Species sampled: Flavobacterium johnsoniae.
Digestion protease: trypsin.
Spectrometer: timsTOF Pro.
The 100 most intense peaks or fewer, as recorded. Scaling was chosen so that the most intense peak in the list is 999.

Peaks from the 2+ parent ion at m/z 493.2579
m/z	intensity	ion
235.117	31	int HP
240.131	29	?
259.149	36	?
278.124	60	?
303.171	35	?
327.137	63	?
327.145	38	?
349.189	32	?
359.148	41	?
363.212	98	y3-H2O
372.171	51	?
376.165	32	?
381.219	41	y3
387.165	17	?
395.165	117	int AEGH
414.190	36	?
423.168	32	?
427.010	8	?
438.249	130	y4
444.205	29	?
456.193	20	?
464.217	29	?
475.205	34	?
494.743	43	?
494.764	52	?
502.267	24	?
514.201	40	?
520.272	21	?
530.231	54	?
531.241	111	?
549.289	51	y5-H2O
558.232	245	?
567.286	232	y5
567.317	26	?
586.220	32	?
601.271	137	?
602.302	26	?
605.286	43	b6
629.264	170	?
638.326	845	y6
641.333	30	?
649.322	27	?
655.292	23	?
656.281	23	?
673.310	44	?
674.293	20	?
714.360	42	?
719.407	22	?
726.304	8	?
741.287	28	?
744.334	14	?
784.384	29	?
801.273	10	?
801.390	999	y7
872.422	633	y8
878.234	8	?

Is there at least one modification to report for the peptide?
None.

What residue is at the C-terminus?
K (lysine).

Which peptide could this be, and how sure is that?
LAYAEGHPK
P(correct): 99%

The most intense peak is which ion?
m/z 801.390 is assigned as y7, that is, the last 7 residues (YAEGHPK), charge 1+.